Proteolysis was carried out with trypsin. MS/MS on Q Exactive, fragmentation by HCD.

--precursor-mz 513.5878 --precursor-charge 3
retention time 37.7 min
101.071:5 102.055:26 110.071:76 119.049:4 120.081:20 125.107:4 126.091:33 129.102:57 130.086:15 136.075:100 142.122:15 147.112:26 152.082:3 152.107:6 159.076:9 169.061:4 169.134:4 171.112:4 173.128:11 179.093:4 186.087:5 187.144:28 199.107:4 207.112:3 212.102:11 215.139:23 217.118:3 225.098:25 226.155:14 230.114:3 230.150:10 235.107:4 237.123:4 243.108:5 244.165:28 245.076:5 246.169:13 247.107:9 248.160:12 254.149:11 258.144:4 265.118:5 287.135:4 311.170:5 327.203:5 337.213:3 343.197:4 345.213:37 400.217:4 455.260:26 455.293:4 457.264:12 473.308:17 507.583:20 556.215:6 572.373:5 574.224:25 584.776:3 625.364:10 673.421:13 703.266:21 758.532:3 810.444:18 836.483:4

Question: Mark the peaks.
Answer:
- 147.112: y1
- 248.160: y2
- 345.213: y3
- 473.308: y4
- 572.373: y5
- 673.421: y6
- 337.213: y6++
- 836.483: y7
- 225.098: b2
- 574.224: b5
- 703.266: b6
- 129.102: y1-H2O
- 130.086: y1-NH3
- 230.150: y2-H2O
- 327.203: y3-H2O
- 455.293: y4-H2O
- 556.215: b5-H2O
- 507.583: precursor-H2O+++
- 171.112: int PT-CO
- 199.107: int PT
- 207.112: int SF-CO
- 226.155: int KP
- 235.107: int SF
- 237.123: int YT-CO
- 245.076: int DE
- 247.107: int YT-H2O
- 265.118: int YT
- 102.055: immonium E
- 110.071: immonium H
- 120.081: immonium F
- 136.075: immonium Y

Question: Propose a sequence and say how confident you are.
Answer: HSSFDEYTVKPTK (firm, 99%)

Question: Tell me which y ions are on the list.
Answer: y1, y2, y3, y4, y5, y6 and y7.